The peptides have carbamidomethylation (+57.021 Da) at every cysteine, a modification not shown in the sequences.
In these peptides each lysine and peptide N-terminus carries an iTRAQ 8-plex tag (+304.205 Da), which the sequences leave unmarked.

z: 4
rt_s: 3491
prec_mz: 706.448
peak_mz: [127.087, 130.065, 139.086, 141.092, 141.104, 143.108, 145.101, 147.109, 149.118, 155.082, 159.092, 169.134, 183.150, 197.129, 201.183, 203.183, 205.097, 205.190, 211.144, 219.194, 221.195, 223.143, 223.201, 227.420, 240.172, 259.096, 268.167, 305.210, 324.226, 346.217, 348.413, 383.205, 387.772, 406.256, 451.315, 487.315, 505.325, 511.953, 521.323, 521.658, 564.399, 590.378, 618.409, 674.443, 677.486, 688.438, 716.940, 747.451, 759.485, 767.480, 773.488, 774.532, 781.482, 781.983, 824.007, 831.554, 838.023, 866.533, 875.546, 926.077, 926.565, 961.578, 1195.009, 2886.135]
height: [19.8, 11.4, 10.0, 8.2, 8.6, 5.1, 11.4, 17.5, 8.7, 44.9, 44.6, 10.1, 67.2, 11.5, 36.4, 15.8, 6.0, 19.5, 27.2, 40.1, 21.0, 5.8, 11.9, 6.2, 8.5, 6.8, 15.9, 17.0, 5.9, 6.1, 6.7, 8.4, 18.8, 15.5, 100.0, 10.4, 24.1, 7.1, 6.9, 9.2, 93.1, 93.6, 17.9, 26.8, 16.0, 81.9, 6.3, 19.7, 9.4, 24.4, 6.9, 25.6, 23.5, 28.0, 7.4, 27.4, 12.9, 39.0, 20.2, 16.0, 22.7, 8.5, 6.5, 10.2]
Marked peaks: 451.315: y1, 590.378: b5++, 564.399: y2, 688.438: b7++, 183.150: PI-CO internal, 155.082: GP internal, 159.092: Imm-W, 866.533: b10++, 781.983: b8++ iso1, 831.554: y5, 211.144: PI internal, 774.532: y4, 505.325: b2, 781.482: b8++, 127.087: GP-CO internal, 747.451: b4, 387.772: y4++, 618.409: b3, 305.210: whole tag, 677.486: y3, 406.256: b1, 838.023: b9++, 197.129: PV internal, 487.315: b2-H2O, 169.134: PV-CO internal, 383.205: PVW internal, 773.488: y15+++, 205.097: GF internal, 324.226: PII internal
Hits:
#1 TVIEKPVWLGFLGPIIK, near certain
Formula: C116[13C]21H224N29[15N]3O30
Matched intensity: 66%
Order not fixed by the main ion series: P6-V7, F11-L12

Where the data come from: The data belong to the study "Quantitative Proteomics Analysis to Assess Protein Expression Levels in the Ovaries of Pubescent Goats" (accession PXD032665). The origin of the sample is Capra hircus. Cleaved with trypsin. Measurements were performed with Q Exactive HF as the instrument.